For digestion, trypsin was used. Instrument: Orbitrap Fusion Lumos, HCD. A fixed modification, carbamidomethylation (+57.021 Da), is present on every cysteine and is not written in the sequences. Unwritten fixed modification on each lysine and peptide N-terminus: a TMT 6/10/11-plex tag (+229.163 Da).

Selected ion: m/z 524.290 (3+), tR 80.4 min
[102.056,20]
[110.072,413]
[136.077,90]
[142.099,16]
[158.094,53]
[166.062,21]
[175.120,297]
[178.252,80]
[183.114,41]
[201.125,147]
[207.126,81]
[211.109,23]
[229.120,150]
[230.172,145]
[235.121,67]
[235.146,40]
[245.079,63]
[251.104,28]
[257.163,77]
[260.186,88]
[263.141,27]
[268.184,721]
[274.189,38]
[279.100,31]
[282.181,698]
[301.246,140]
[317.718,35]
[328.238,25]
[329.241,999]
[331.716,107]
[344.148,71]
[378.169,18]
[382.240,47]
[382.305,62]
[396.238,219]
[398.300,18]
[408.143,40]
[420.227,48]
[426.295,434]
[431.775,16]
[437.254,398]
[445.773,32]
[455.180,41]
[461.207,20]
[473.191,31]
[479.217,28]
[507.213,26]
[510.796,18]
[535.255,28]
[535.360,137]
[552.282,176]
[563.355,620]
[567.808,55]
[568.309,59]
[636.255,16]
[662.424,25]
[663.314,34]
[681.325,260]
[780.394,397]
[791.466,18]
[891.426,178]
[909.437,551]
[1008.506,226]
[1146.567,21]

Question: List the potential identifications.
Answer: VPHVEVEDYVR
Match probability: 0.99

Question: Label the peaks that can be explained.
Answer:
ion	m/z
y1	175.120
y2	274.189
y3	437.254
y4	552.282
y5	681.325
y6	780.394
y7	909.437
y8	1008.506
b1	329.241
b2	426.295
b3	563.355
b3++	282.181
b4	662.424
b4++	331.716
b5	791.466
b5++	396.238
b6++	445.773
b8++	567.808
y1-NH3	158.094
y2-NH3	257.163
y3-NH3	420.227
y4-NH3	535.255
y5-H2O	663.314
y7-H2O	891.426
a1	301.246
a2	398.300
a3	535.360
internal VE-CO	201.125
internal PH-CO	207.126
internal VE-H2O	211.109
internal VE	229.120
internal PH	235.121
internal YV-CO	235.146
internal ED	245.079
internal DY-CO	251.104
internal YV	263.141
internal DY	279.100
internal VED	344.148
internal DYV	378.169
internal EDY	408.143
internal EVED	473.191
internal VEDY	507.213
imm E	102.056
imm H	110.072
imm Y	136.077
whole tag	230.172
b8++ M+1	568.309

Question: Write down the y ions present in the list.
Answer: y1, y2, y3, y4, y5, y6, y7 and y8.